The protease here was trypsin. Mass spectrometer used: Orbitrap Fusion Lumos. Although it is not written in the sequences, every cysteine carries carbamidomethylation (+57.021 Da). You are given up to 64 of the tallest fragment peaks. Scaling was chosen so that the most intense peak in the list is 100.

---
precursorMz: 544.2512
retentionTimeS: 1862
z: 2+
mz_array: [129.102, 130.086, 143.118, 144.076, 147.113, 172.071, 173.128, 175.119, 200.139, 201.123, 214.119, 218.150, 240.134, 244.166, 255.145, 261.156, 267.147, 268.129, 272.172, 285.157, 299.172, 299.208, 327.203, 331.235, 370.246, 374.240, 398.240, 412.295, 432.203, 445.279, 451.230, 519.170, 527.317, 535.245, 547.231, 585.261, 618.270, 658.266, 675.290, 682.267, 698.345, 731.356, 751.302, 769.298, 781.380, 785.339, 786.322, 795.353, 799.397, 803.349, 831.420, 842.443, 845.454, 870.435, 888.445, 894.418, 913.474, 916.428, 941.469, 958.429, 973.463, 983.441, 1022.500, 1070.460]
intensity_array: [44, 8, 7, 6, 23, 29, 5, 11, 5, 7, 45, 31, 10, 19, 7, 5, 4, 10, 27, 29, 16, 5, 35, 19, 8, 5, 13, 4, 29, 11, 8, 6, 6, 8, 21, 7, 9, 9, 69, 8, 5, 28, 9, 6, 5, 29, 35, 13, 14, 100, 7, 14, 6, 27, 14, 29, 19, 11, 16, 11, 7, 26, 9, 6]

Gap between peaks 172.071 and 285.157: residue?
The spacing of 113.086 matches leucine or isoleucine (L/I), whose residue mass is 113.084.

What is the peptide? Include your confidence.
NGLQQDCPR
Confidence: confident
Competing matches: none

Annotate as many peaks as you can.
mz,ion
175.119,y1
272.172,y2
432.203,y3
547.231,y4
675.290,y5
803.349,y6
916.428,y7
973.463,y8
172.071,b2
285.157,b3
255.145,y2-NH3
658.266,y5-NH3
785.339,y6-H2O
786.322,y6-NH3
267.147,b3-H2O
268.129,b3-NH3
144.076,a2
535.245,p-H2O^2
299.172,internal-GLQ

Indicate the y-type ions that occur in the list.
y1, y2, y3, y4, y5, y6, y7 and y8.

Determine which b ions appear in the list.
b2 and b3.

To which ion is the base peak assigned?
The ion observed at m/z 803.349 is y6. It represents the last 6 residues (QQDCPR), charge 1+.

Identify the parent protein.
Uncharacterized protein (g.28025, A0A1B6EZP3, Cuerna arida), residues 95 to 103; number of other genes with the same peptide: 2.